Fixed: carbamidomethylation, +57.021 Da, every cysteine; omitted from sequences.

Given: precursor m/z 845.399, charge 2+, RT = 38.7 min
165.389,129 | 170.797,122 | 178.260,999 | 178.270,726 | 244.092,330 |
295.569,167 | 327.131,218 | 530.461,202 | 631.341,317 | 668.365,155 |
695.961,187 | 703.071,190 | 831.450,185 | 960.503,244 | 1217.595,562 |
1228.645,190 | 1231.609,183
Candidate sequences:
- DQTQEQESLLQQDK, 90%
Elemental formula: C68H112N20O30
Monoisotopic mass: 1688.7853 Da
Intensity explained: 36%
Backbone bonds with an ion: 5 of 13
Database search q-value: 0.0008
Measured neutral mass: 1688.783 Da
Fragment matches: 1217.595 [y10], 244.092 [b2], 631.341 [y5], 960.503 [y8], 327.131 [b3-H2O], 831.450 [y7]

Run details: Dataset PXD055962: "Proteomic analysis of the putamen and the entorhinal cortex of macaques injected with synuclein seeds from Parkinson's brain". The sample was digested using trypsin. MS2 spectra: HCD, acquired on Orbitrap Fusion Lumos.